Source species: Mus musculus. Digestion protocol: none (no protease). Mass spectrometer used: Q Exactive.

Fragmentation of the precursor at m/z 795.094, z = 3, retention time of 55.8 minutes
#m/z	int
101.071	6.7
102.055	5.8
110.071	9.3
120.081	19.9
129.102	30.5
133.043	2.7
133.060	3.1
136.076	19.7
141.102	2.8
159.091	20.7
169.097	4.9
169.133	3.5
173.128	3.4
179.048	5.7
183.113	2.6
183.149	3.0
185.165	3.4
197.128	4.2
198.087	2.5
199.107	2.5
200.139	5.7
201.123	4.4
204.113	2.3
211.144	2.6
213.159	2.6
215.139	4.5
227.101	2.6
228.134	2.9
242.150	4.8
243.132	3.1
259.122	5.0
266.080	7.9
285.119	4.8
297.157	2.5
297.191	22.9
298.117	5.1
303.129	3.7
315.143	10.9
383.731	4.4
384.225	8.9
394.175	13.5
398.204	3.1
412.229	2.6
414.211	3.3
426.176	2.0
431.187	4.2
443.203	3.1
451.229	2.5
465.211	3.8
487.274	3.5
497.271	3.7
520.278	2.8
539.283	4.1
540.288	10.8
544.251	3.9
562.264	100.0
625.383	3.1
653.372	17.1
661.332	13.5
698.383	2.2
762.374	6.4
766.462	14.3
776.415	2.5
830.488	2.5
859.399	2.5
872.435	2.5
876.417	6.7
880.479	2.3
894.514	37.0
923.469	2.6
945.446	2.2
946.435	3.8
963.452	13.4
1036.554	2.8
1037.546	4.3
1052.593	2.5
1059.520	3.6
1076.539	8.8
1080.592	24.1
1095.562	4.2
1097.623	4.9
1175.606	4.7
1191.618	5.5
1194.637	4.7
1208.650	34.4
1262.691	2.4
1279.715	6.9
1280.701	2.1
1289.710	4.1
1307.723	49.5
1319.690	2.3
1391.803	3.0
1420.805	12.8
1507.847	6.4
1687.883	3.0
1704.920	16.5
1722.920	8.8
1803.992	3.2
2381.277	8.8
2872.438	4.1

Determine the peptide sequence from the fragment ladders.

Given a precursor m/z of 795.094 and a charge of 3+, the neutral mass equals 2382.260 Da.

y series read C-terminus first; origin at water plus a proton (19.018):
y1 179.048: +160.030 = C(+57.02)
y2 266.080: +87.032 = S
y3 394.175: +128.095 = K
y4 465.211: +71.036 = A
y5 562.264: +97.053 = P
y6 661.332: +99.068 = V
y7 762.374: +101.042 = T
y8 876.417: +114.043 = N
y9 963.452: +87.035 = S
y10 1076.539: +113.087 = L/I
y11 1175.606: +99.067 = V
Step from the final y ion to the whole peptide (MH+): 1207.66 = a gap of unknown composition

b-ion ladder, read starting at the N-terminus, from a single proton (1.007):
b ion 412.229: +411.222 = a gap of unknown composition
b ion 540.288: +128.059 = Q
b ion 653.372: +113.084 = L/I
b ion 766.462: +113.090 = L/I
b ion 894.514: +128.052 = Q
b ion 1080.592: +186.078 = W
b ion 1208.650: +128.058 = Q
b ion 1307.723: +99.073 = V
b ion 1420.805: +113.082 = L/I
b ion 1507.847: +87.042 = S
b ion 1722.920: +215.073 = a gap, perhaps N + T, or Q + S

Combined: {411.222}QLLQWQVLSNTVPAKSC(cam). These steps give only the mass of each gap. L stands for leucine or isoleucine, which have the same mass.

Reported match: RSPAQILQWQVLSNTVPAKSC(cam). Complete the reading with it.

411.222 Da is RSPA, whose residues add up to 411.223.
Peptide mass: 2382.248 Da (calculated).

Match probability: 0.99
Assigned peaks: Imm-Q 101.071, Imm-C(cam) 133.043, int(PA-CO) 141.102, Imm-W 159.091, int(PA) 169.097, int(VP-CO) 169.133, int(LS-CO) 173.128, y1 179.048, int(LS-H2O) 183.113, int(VL-CO) 185.165, int(VP) 197.128, int(AK) 200.139, int(LS) 201.123, int(VL) 213.159, int(QV) 228.134, int(QI) 242.150, y2 266.080, int(SNT-H2O) 285.119, int(PAQ) 297.157, int(PAK) 297.191, int(SNT) 303.129, int(QW) 315.143, b7 2+ 383.731, int(PAKS) 384.225, y3 394.175, b4 412.229, int(WQV) 414.211, int(QWQ) 443.203, y4 465.211, b5 540.288, y5-H2O 544.251, y5 562.264, b6 653.372, y6 661.332, y7 762.374, b7 766.462, y8-NH3 859.399, y8 876.417, b8 894.514, y9-H2O 945.446, y9-NH3 946.435, y9 963.452, a9 1052.593, y10-NH3 1059.520, y10 1076.539, b9 1080.592, y11 1175.606, b10-NH3 1191.618, b10 1208.650, b11-H2O 1289.710, b11 1307.723, b12 1420.805, b13 1507.847, b15-H2O 1704.920, b15 1722.920, b16-H2O 1803.992